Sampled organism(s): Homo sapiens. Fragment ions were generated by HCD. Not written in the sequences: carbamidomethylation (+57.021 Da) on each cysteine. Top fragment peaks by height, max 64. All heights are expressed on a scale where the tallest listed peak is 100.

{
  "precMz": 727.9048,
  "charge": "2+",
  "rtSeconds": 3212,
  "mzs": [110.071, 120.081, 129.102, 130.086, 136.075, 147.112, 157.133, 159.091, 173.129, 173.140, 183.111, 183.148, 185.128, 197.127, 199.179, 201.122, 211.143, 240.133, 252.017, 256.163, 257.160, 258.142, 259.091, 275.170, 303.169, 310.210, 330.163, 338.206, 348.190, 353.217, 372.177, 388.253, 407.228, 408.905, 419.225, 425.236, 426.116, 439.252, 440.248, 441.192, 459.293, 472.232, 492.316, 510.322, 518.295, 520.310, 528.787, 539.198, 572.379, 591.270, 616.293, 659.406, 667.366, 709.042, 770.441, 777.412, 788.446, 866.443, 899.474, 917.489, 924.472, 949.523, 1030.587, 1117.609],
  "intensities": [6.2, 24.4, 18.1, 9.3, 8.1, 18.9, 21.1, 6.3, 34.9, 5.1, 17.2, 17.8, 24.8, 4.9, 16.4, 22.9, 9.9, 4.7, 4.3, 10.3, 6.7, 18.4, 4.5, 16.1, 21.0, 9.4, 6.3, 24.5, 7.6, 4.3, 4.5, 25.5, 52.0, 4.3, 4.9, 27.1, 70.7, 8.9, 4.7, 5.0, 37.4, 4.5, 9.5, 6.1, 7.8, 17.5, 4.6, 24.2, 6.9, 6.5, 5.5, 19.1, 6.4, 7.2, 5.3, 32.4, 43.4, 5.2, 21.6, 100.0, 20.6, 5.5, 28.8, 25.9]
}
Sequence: [Gln->pyro-Glu]-QLLSIEESLALQK
Match confidence: high
Formula: C65H111N15O22; Matched intensity: 61%; Bonds covered: 10 of 12; Observed mass: 1453.795 Da; Stretches of unproven order: Q1-L3
Matched peaks: {"147.11": "y1", "275.17": "y2", "388.25": "y3", "459.29": "y4", "572.38": "y5", "659.41": "y6", "788.45": "y7", "917.49": "y8", "1117.61": "y10", "338.21": "b3", "425.24": "b4", "667.37": "b6", "129.10": "y1-H2O", "130.09": "y1-NH3", "257.16": "y2-H2O", "258.14": "y2-NH3", "770.44": "y7-H2O", "899.47": "y8-H2O", "407.23": "b4-H2O", "520.31": "b5-H2O", "197.13": "a2", "310.21": "a3", "157.13": "internal LA-CO", "173.13": "internal LS-CO", "183.11": "internal LS-H2O", "185.13": "internal LA", "201.12": "internal LS", "259.09": "internal EE", "330.16": "internal SIE", "372.18": "internal IEE"}